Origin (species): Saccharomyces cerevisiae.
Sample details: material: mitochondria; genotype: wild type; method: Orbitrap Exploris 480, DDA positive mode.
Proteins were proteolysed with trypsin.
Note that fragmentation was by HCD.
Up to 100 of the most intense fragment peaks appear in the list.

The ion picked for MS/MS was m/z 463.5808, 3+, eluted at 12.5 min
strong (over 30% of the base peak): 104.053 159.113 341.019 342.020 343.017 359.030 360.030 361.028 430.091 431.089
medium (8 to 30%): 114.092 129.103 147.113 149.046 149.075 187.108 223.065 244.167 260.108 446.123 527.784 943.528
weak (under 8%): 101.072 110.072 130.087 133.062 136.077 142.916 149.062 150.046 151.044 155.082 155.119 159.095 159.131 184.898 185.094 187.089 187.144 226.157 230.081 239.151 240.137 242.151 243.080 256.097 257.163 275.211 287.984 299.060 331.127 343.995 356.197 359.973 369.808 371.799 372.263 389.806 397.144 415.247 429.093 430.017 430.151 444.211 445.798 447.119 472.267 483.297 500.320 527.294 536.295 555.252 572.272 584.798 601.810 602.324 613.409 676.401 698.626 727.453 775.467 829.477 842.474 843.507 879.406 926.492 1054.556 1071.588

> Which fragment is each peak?
101.072: Imm-Q, 104.053: Imm-M, 129.103: y1-H2O, 130.087: y1-NH3, 147.113: y1, 159.113: a2, 187.108: b2, 226.157: y2-H2O, 242.151: y4-NH3^2+, 244.167: y2, 331.127: internal TDN, 356.197: internal NLQ, 372.263: y3, 444.211: internal TDNL, 472.267: y8^2+, 483.297: y4-NH3, 500.320: y4, 527.294: y9-H2O^2+, 527.784: y9-NH3^2+, 536.295: y9^2+, 601.810: y10^2+, 613.409: y5, 727.453: y6, 842.474: y7, 926.492: y8-NH3, 943.528: y8, 1054.556: y9-NH3, 1071.588: y9

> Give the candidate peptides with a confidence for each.
SVMQTDNLQKPK [confident]